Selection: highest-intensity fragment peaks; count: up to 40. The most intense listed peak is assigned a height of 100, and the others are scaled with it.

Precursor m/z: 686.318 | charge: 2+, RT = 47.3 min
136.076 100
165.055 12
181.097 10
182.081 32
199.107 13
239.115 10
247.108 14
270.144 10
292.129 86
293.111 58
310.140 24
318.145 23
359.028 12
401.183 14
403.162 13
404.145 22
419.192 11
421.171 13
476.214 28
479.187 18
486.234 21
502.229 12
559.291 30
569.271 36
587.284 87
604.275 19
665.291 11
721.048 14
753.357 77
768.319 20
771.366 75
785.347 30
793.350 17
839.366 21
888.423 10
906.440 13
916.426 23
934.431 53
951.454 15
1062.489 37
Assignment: TPAPGYPSYQQY
Assignment confidence: 98%
Competing matches: none
Mods: none | Calculated monoisotopic mass: 1370.6143 Da | Matched intensity: 82% | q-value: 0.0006 | Source protein: Mitochondrial import inner membrane translocase subunit Tim17-B (TIMM17B, O60830) | Location: 160-171 | Observed mass: 1370.621 Da | Order taken from the database: T1-P2, P4-Y6, P7-S8
Assignments: immonium Y 136.076; b6 587.284; y2-H2O 292.129; b8-H2O 753.357; b8 771.366; y2-NH3 293.111; b9 934.431; b10 1062.489; b6-H2O 569.271; y1 182.081; y6 785.347; a6 559.291; int PSYQ 476.214; y2 310.140; b9-H2O 916.426; int PGY 318.145; int PAPGY 486.234; y6-NH3 768.319; int PSYQQ 604.275; y3-NH3 421.171; a9 906.440; b2 199.107; int PGYPS 502.229; int PGYPSY 665.291; b3 270.144; b2-H2O 181.097

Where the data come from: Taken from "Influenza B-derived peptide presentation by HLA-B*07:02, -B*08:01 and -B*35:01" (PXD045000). Sampled organism(s): Homo sapiens. The sample: strain: C1R.B*35:01; material: B-lymphoblastoid cells; genotype: transfected with HLA-B*35:01; treatment: uninfected; extract: HLA class I peptides immunopurified with W6/32 antibody; fraction: pool 3. The workflow contained no protease digestion step. The peptides were measured on Q Exactive.